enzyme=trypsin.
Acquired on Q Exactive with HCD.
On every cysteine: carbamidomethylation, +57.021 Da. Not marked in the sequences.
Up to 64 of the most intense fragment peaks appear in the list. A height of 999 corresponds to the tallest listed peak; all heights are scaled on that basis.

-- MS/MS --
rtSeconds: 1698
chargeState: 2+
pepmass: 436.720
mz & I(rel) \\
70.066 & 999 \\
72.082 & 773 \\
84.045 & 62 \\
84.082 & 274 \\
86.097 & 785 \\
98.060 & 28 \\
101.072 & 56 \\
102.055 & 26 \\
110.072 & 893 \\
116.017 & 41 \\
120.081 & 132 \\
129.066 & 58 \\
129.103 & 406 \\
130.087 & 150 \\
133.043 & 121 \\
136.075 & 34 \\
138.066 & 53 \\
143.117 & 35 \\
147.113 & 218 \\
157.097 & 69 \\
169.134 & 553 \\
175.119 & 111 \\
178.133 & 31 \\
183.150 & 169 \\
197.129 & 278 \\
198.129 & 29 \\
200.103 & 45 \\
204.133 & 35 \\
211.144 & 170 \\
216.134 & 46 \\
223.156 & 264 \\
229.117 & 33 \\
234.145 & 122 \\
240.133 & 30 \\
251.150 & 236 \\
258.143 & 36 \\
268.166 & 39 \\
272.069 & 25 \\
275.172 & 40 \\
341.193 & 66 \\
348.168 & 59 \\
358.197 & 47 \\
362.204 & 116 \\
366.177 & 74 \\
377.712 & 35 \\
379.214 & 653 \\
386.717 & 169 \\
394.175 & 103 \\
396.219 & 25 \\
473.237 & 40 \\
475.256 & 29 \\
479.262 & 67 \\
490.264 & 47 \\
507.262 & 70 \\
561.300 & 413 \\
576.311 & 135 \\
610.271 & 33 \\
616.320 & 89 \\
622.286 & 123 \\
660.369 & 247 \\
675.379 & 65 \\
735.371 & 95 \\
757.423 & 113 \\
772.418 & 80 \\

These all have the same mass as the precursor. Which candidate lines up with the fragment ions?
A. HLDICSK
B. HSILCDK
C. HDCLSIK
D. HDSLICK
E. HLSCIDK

It's A: HLDICSK. Match counts for b and y ions: 10 for A, 2 for B, 2 for C, 2 for D and 4 for E.

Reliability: 99%
Fragment assignments: imm. K-NH3 84.08; imm. L/I 86.10; imm. H 110.07; y1-H2O 129.10; y1-NH3 130.09; imm. C(cam) 133.04; y1 147.11; y2-H2O 216.13; a2 223.16; y2 234.15; b4²⁺ 240.13; b2 251.15; b3-H2O 348.17; b3 366.18; y3 394.18; b4 479.26; y4 507.26; y5 622.29; y6 735.37
Apparently also in the isolation window: LPVAQSQK (2+), giving b2 211.14; y2 275.17; y3 362.20; y4 490.26; y5 561.30; y6 660.37; y7 757.42